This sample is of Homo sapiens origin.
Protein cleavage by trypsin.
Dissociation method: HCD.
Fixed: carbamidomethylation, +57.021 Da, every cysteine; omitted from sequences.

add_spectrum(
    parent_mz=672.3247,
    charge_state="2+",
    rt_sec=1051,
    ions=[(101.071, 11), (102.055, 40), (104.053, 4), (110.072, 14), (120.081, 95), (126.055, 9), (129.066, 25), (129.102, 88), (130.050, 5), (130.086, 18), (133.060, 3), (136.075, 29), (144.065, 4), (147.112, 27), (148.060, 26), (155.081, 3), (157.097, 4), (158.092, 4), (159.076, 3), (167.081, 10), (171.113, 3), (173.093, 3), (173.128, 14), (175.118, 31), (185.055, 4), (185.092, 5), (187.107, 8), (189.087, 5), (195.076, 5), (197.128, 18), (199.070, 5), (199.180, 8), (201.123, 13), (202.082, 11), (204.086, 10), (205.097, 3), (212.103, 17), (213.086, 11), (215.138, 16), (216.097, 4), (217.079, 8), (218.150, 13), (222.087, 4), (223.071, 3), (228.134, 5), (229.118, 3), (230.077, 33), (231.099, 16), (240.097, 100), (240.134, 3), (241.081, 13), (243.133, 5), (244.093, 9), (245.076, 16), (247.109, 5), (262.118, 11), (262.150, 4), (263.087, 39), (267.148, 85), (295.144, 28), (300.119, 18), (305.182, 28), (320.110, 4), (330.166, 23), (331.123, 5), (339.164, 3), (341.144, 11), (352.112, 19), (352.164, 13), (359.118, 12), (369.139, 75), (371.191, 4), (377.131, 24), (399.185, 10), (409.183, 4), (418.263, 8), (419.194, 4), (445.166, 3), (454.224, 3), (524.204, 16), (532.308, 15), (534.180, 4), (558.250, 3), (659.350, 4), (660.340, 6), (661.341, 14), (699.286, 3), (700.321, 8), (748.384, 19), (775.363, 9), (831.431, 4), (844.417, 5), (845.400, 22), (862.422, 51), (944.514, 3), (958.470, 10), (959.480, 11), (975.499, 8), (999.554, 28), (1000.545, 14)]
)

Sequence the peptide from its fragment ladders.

From precursor m/z 672.3247 and charge 2+, the neutral mass comes to 1342.635 Da.

The y-ion series, read from the C-terminus, with a start of 19.018 (water plus a proton):
y1 147.112: +128.094 = K
y2 218.150: +71.038 = A
y3 305.182: +87.032 = S
y4 418.263: +113.081 = L/I
y5 532.308: +114.045 = N
y7 748.384: +216.076 = tentatively D + T, or E + S, order unknown
y8 862.422: +114.038 = N
y9 975.499: +113.077 = L/I
From the end of the y ladder to the whole peptide (MH+): 368.14 = a gap, left open

b series, reading in from the N-terminus, initial value a proton (1.007):
b(n) 240.097: +239.090 = a gap, left open
b(n) 369.139: +129.042 = E

Sequence with mass gaps: [239.090 Da]ELN[216.076 Da]NLSAK. L is written for L/I.

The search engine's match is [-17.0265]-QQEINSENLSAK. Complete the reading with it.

The gap of 239.090 is [-17.0265]-QQ, calculated 239.091.
The gap of 216.076 is SE, calculated 216.075.
Peptide mass: 1342.636 Da (calculated).

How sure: very high
Fragment ions:
m/z 101.071: imm. Q
m/z 102.055: imm. E
m/z 129.102: y1-H2O
m/z 130.086: y1-NH3
m/z 147.112: y1
m/z 201.123: y2-NH3
m/z 212.103: a2
m/z 218.150: y2
m/z 222.087: b2-H2O
m/z 223.071: b2-NH3
m/z 240.097: b2
m/z 305.182: y3
m/z 331.123: int NSE
m/z 341.144: a3
m/z 352.112: b3-NH3
m/z 369.139: b3
m/z 371.191: int QEI
m/z 418.263: y4
m/z 445.166: int NSEN
m/z 532.308: y5
m/z 748.384: y7
m/z 844.417: y8-H2O
m/z 845.400: y8-NH3
m/z 862.422: y8
m/z 958.470: y9-NH3
m/z 959.480: y9-NH3 isotope
m/z 975.499: y9